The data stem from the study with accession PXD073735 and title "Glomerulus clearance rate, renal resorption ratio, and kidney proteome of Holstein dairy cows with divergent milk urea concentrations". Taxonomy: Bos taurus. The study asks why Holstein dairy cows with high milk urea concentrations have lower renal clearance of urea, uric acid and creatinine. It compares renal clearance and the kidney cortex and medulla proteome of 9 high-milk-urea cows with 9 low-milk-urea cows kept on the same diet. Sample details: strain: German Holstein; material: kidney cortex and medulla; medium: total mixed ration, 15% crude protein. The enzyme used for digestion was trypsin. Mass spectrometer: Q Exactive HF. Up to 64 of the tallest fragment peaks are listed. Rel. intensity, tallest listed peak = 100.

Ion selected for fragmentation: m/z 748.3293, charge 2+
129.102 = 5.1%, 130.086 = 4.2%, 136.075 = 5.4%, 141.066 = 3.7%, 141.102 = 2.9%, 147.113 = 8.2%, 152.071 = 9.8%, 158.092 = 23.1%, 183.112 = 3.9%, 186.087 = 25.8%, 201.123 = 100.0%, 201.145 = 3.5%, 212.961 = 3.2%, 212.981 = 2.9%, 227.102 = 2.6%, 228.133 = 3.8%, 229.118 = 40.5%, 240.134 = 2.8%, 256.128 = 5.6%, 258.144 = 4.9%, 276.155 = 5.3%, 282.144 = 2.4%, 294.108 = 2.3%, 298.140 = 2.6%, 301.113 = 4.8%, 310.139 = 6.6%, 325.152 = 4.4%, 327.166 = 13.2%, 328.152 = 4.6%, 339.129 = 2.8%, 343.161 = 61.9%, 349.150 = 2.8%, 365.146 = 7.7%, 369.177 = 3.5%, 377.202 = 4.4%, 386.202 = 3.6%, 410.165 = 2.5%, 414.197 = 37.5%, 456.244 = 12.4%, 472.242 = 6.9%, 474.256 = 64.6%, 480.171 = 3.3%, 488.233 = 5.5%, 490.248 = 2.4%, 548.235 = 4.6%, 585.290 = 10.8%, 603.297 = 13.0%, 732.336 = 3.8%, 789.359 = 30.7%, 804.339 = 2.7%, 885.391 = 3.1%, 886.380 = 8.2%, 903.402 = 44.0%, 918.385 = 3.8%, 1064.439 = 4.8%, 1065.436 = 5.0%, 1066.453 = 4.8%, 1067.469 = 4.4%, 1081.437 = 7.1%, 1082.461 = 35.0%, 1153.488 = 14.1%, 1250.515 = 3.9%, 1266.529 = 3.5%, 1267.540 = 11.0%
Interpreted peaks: no assignments
What it could be: none found
Measured neutral mass: 1494.644 Da